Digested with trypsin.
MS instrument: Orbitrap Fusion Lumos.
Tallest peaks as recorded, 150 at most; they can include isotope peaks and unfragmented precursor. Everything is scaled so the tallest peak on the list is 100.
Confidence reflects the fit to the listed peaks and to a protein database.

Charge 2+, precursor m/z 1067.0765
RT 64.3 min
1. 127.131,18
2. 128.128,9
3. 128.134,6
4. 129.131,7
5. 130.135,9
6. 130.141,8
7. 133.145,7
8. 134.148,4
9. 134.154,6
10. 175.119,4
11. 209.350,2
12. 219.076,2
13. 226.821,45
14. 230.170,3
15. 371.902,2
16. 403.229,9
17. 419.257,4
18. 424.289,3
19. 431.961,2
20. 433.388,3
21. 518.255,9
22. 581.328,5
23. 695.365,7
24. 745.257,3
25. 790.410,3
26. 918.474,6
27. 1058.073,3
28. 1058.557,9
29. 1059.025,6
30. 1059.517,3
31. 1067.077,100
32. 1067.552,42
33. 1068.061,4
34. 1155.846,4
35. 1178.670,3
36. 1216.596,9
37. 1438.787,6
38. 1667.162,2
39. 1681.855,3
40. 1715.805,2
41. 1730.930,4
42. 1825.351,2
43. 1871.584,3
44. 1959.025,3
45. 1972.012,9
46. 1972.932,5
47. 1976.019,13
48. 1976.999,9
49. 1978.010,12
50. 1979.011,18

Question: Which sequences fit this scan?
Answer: (tmtpro)-FENPYLK(tmtpro)DDVER (confident)

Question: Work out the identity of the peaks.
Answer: [(127.131, "reporter ion"), (128.128, "reporter ion"), (128.134, "reporter ion"), (129.131, "reporter ion"), (130.135, "reporter ion"), (130.141, "reporter ion"), (133.145, "reporter ion"), (134.148, "reporter ion"), (134.154, "reporter ion"), (175.119, "y1"), (403.229, "y3"), (424.289, "a1"), (518.255, "y4"), (581.328, "b2"), (695.365, "b3"), (1058.073, "prec-H2O 2+"), (1058.557, "prec-NH3 2+"), (1067.077, "prec 2+"), (1178.670, "y7"), (1438.787, "y9"), (1681.855, "y11"), (1730.930, "b9"), (1959.025, "b11")]